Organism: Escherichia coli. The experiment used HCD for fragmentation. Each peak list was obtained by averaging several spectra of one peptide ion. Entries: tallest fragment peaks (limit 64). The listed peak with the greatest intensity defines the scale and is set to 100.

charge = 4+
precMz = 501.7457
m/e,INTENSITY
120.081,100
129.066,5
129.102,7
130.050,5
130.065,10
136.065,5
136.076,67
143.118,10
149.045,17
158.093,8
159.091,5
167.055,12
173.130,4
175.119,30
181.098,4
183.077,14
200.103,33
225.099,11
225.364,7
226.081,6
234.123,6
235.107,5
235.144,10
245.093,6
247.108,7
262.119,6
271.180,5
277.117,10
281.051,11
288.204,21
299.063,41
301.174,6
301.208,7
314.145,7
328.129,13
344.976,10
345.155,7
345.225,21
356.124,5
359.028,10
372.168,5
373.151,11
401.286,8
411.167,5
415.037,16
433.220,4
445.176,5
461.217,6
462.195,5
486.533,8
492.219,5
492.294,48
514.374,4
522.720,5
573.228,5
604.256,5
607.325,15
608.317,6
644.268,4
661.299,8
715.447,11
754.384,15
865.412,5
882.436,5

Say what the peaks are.
175.119 is y1 +R, 288.204 is y2 +L, 345.225 is y3 +G, 492.294 is y4 +F, 607.325 is y5 +D, 754.384 is y6 +F, 882.436 is y7 +Q, 200.103 is b2 +AQ, 314.145 is b3 +N, 461.217 is b4 +F, 661.299 is b6 +EA, 158.093 is y1-17, 271.180 is y2-17, 865.412 is y7-17, 433.220 is y7-17(2+), 183.077 is b2-17, 573.228 is b5-17, 644.268 is b6-17, 234.123 is int(NF-28), 262.119 is int(NF), 277.117 is int(FE), 462.195 is int(NFEA), 120.081 is Imm-F, 136.076 is Imm-Y

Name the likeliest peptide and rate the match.
1. AQNFEAVAQYQFDFGLR - 99%

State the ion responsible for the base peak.
m/z 120.081 is identified as Imm-F, representing the immonium ion of phenylalanine.